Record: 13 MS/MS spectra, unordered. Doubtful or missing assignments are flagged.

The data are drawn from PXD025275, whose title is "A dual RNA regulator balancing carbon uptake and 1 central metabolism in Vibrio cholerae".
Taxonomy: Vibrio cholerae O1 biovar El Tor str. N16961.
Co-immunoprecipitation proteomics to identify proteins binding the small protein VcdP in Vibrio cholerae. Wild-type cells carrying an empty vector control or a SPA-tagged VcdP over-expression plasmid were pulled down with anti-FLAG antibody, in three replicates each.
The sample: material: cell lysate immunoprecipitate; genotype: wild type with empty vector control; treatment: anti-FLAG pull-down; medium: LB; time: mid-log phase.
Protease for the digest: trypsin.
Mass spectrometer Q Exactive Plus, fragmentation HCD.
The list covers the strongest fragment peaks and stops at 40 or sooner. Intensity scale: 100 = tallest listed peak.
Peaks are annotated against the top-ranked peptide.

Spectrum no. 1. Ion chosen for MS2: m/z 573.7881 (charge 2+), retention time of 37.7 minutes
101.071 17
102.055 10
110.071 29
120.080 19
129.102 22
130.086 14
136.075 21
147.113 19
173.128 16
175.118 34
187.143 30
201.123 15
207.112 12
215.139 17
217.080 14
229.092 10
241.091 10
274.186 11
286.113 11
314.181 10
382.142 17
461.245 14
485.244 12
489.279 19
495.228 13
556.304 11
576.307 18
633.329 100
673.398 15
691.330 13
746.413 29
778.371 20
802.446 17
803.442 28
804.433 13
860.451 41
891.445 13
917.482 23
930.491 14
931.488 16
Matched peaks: 175.118 (y1 +R) | 461.245 (y4 +QAS) | 673.398 (y6 +VL) | 802.446 (y7 +E) | 930.491 (y8 +Q) | 217.080 (b2 +SE) | 101.071 (Q immonium) | 102.055 (E immonium) | 931.488 (y8 M+1)
Plausible peptides:
1) SEQEVLQASR (90%)
Chemical formula: C46H79N15O19 | Backbone bonds with an ion: 5 of 9 | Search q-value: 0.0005 | Organism: Vibrio cholerae | Observed mass: 1145.562 Da | Order not shown by the fragments: S1-E2, V5-L6, Q7-S9

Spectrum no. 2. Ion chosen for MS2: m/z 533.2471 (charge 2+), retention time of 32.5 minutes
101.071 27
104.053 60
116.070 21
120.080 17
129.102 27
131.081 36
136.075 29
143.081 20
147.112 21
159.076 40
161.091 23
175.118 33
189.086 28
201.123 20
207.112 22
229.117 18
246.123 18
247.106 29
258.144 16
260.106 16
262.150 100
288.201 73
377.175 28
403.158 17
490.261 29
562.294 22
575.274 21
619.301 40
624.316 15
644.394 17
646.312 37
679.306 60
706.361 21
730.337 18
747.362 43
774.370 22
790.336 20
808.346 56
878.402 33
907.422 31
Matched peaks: 147.112 (y1 +K) | 679.306 (y6) | 808.346 (y7 +E) | 907.422 (y8 +V) | 159.076 (b2 +SA) | 258.144 (b3 +V) | 790.336 (b8) | 129.102 (y1-H2O) | 131.081 (a2) | 104.053 (M immonium)
Plausible peptides:
1) SAVESAMNEK (99%)
Chemical formula: C42H72N12O18S | Backbone bonds with an ion: 5 of 9 | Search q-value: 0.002 | Organism: Vibrio cholerae | Observed mass: 1064.480 Da | Order not shown by the fragments: S1-A2, S5-N8

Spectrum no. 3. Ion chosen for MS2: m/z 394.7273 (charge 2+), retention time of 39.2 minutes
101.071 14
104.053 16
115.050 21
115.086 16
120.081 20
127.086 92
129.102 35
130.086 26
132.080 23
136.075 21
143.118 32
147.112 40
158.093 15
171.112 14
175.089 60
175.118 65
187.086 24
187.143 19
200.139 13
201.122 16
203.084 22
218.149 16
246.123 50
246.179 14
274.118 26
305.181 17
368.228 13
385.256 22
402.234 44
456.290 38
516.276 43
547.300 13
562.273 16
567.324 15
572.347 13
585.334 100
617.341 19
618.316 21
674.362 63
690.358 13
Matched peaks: 147.112 (y1 +K) | 218.149 (y2 +A) | 305.181 (y3 +S) | 547.300 (y5 +EL) | 129.102 (y1-H2O) | 130.086 (y1-NH3) | 200.139 (y2-H2O) | 201.122 (y2-NH3) | 115.086 (a2)
Plausible peptides:
1) AAVELSAK (90%)
Chemical formula: C34H61N9O12 | Backbone bonds with an ion: 4 of 7 | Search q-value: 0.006 | Organism: Vibrio cholerae | Observed mass: 787.440 Da | Order not shown by the fragments: A1-V3, E4-L5

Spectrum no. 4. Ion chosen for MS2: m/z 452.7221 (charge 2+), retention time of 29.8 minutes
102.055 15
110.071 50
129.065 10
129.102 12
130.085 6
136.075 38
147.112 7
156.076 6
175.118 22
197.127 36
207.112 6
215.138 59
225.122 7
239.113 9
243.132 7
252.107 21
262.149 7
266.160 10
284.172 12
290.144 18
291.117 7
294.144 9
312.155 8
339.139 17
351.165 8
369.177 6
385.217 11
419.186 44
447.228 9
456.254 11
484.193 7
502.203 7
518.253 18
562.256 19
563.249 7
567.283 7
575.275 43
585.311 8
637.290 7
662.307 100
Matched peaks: 175.118 (y1 +R) | 290.144 (y2 +D) | 419.186 (y3 +E) | 518.253 (y4 +V) | 575.275 (y5 +G) | 662.307 (y6 +S) | 243.132 (b2 +EI) | 225.122 (b2-H2O) | 312.155 (b3-H2O) | 369.177 (b4-H2O) | 102.055 (a1) | 215.138 (a2)
Plausible peptides:
1) EISGVEDR (99%)
Chemical formula: C36H61N11O16 | Backbone bonds with an ion: 6 of 7 | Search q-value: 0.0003 | Organism: Vibrio cholerae | Observed mass: 903.430 Da | Order not shown by the fragments: E1-I2

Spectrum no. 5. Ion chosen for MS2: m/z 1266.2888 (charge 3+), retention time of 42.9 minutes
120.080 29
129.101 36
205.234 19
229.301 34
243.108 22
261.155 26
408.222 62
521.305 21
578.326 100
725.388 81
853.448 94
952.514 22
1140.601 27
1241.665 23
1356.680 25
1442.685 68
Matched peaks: 261.155 (y2 +NK) | 408.222 (y3 +F) | 521.305 (y4 +L) | 578.326 (y5 +G) | 725.388 (y6 +F) | 853.448 (y7 +Q) | 952.514 (y8 +V) | 1140.601 (y10 +ST) | 1241.665 (y11 +T) | 243.108 (b3 +GAN) | 129.101 (y1-H2O) | 120.080 (F immonium)
Plausible peptides:
1) GANLSFVNYSEGNTLVDLGAANFSNTSTVQFGLFNK (90%)
Chemical formula: C169H254N44O56 | Backbone bonds with an ion: 10 of 35 | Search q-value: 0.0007 | Organism: Vibrio cholerae | Observed mass: 3795.845 Da | Order not shown by the fragments: G1-N3, L4-N25, S27-T28, N35-K36

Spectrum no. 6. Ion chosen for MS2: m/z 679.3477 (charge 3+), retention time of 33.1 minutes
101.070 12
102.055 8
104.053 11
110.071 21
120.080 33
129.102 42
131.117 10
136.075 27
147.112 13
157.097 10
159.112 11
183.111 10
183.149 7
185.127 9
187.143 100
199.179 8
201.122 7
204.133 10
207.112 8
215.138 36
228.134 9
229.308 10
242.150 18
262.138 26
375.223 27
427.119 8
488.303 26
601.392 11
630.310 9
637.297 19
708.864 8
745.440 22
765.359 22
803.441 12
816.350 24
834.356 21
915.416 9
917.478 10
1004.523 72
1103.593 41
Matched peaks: 147.112 (y1 +K) | 262.138 (y2 +D) | 375.223 (y3 +I) | 488.303 (y4 +I) | 601.392 (y5 +I) | 803.441 (y7 +SD) | 917.478 (y8 +N) | 1004.523 (y9 +S) | 1103.593 (y10 +V) | 215.138 (b2 +TI) | 834.356 (b9) | 129.102 (y1-H2O) | 816.350 (b9-H2O) | 915.416 (b10-H2O) | 187.143 (a2) | 102.055 (E immonium) | 104.053 (M immonium)
Plausible peptides:
1) TITSGEGGMVVSNSDIIIDK (99%)
Chemical formula: C85H146N22O33S | Backbone bonds with an ion: 11 of 19 | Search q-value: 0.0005 | Organism: Vibrio cholerae | Observed mass: 2035.021 Da | Order not shown by the fragments: T1-I2, T3-M9, S14-D15

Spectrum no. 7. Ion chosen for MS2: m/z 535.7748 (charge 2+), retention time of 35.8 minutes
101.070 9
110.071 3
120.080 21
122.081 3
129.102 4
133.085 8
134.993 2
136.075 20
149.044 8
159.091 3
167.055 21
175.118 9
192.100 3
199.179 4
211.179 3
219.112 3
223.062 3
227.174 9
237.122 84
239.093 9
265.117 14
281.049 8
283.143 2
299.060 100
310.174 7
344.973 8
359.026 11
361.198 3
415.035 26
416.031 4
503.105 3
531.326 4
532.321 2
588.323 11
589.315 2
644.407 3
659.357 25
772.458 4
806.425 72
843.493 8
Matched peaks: 175.118 (y1 +R) | 361.198 (y2 +W) | 588.323 (y4 +NI) | 659.357 (y5 +A) | 806.425 (y6 +F) | 265.117 (b2 +TY) | 237.122 (a2) | 219.112 (int(FA)) | 120.080 (F immonium) | 136.075 (Y immonium) | 159.091 (W immonium)
Plausible peptides:
1) TYFANIWR (99%)
Chemical formula: C52H71N13O12 | Backbone bonds with an ion: 5 of 7 | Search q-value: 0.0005 | Organism: Vibrio cholerae | Observed mass: 1069.535 Da | Order not shown by the fragments: T1-Y2, N5-I6

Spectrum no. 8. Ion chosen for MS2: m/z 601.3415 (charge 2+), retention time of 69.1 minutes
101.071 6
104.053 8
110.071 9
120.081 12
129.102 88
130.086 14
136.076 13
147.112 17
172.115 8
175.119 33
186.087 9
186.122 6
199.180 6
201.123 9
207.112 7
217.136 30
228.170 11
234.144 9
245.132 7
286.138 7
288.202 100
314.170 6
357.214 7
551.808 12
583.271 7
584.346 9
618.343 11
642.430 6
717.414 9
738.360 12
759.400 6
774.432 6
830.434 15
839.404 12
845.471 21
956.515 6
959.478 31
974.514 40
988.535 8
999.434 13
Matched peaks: 147.112 (y1 +K) | 234.144 (y2 +S) | 618.343 (y6) | 717.414 (y7 +V) | 845.471 (y9 +GA) | 974.514 (y10 +E) | 551.808 (y11^2 +K) | 228.170 (b2 +VK) | 357.214 (b3 +E) | 129.102 (y1-H2O) | 130.086 (y1-NH3) | 286.138 (int(GVE))
Plausible peptides:
1) VKEGAVGVEVSK (99%)
Chemical formula: C52H92N14O18 | Backbone bonds with an ion: 7 of 11 | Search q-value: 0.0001 | Organism: Vibrio cholerae | Observed mass: 1200.668 Da | Order not shown by the fragments: G4-A5, G7-V10

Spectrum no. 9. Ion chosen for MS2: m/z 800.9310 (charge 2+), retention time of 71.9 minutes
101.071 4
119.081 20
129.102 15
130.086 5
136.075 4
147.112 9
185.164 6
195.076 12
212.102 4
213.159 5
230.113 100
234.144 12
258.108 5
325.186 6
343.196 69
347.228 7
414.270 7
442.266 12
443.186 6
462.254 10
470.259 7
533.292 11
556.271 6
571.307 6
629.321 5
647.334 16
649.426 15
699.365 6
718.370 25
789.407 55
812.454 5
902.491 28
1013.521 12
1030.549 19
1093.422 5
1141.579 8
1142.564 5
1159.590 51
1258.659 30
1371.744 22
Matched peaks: 147.112 (y1 +K) | 234.144 (y2 +S) | 347.228 (y3 +I) | 462.254 (y4 +D) | 533.292 (y5 +A) | 647.334 (y6 +N) | 718.370 (y7 +A) | 789.407 (y8 +A) | 902.491 (y9 +I) | 1030.549 (y10 +Q) | 1159.590 (y11 +E) | 1258.659 (y12 +V) | 1371.744 (y13 +L) | 230.113 (b2 +TQ) | 343.196 (b3 +L) | 442.266 (b4 +V) | 571.307 (b5 +E) | 699.365 (b6 +Q) | 812.454 (b7 +I) | 129.102 (y1-H2O) | 130.086 (y1-NH3) | 629.321 (y6-H2O) | 1013.521 (y10-NH3) | 1141.579 (y11-H2O) | 1142.564 (y11-NH3) | 212.102 (b2-H2O) | 325.186 (b3-H2O) | 414.270 (a4) | 185.164 (int(LV-CO)) | 213.159 (int(LV)) | 258.108 (int(EQ)) | 470.259 (int(QLVE)) | 101.071 (Q immonium)
Plausible peptides:
1) TQLVEQIAANADISK (99%)
Chemical formula: C68H117N19O25 | Backbone bonds with an ion: 13 of 14 | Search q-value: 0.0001 | Organism: Vibrio cholerae | Observed mass: 1599.847 Da | Order not shown by the fragments: T1-Q2

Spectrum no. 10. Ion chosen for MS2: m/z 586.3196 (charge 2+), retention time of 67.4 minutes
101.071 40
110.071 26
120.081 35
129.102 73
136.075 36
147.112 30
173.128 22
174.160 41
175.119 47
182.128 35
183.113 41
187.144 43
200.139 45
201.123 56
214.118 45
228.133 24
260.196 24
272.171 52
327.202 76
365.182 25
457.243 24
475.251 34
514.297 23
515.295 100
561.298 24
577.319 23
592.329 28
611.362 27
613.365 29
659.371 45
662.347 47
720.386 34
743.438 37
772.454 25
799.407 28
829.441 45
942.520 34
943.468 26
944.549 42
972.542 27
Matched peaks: 175.119 (y1 +R) | 272.171 (y2 +P) | 514.297 (y4 +IE) | 613.365 (y5 +V) | 829.441 (y7 +SE) | 942.520 (y8 +L) | 101.071 (a1) | 577.319 (prec-H2O^2)
Plausible peptides:
1) QTLSEVIEPR (99%)
Chemical formula: C50H86N14O18 | Backbone bonds with an ion: 6 of 9 | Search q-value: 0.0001 | Organism: Vibrio cholerae | Observed mass: 1170.625 Da | Order not shown by the fragments: Q1-T2, S4-E5, I7-E8

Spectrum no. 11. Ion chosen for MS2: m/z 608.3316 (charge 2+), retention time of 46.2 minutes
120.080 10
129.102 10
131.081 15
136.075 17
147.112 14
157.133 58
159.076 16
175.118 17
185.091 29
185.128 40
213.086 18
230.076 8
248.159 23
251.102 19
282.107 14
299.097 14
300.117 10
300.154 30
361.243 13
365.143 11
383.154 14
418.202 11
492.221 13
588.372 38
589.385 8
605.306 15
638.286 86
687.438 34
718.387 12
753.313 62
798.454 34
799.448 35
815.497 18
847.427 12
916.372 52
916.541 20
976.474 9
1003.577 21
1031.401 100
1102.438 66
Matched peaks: 147.112 (y1 +K) | 248.159 (y2 +T) | 361.243 (y3 +I) | 588.372 (y6 +GAV) | 687.438 (y7 +V) | 815.497 (y8 +Q) | 916.541 (y9 +T) | 1003.577 (y10 +S) | 213.086 (b2 +DP) | 300.117 (b3 +S) | 129.102 (y1-H2O) | 282.107 (b3-H2O) | 383.154 (b4-H2O) | 185.091 (a2)
Plausible peptides:
1) DPSTQVGAVITK (99%)
Chemical formula: C52H90N14O19 | Backbone bonds with an ion: 8 of 11 | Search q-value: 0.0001 | Organism: Vibrio cholerae | Observed mass: 1214.649 Da | Order not shown by the fragments: D1-P2, G7-V9

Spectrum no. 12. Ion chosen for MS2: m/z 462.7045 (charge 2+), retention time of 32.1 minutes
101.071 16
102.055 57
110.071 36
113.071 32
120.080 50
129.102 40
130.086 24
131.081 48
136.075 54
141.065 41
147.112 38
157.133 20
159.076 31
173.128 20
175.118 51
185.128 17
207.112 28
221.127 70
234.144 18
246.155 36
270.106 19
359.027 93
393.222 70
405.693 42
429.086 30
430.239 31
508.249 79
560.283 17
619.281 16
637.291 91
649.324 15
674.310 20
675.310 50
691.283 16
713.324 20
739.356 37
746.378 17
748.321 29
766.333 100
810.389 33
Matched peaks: 175.118 (y1 +R) | 246.155 (y2 +A) | 393.222 (y3 +F) | 508.249 (y4 +D) | 637.291 (y5 +E) | 766.333 (y6 +E) | 159.076 (b2 +GT) | 619.281 (y5-H2O) | 748.321 (y6-H2O) | 141.065 (b2-H2O) | 270.106 (b3-H2O) | 131.081 (a2) | 102.055 (E immonium) | 120.080 (F immonium)
Plausible peptides:
1) GTEEDFAR (99%)
Chemical formula: C38H57N11O16 | Backbone bonds with an ion: 6 of 7 | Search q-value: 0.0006 | Organism: Vibrio cholerae | Observed mass: 923.394 Da | Order not shown by the fragments: G1-T2

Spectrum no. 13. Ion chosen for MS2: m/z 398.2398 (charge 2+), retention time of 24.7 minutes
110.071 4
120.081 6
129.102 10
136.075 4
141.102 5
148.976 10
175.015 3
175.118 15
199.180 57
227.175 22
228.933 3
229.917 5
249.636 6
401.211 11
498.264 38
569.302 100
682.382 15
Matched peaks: 569.302 (y5) | 682.382 (y6 +I) | 227.175 (b2 +LI) | 129.102 (y1-H2O) | 199.180 (a2) | 110.071 (H immonium)
Plausible peptides:
1) LIIDHGK (75%)
Observed mass: 794.465 Da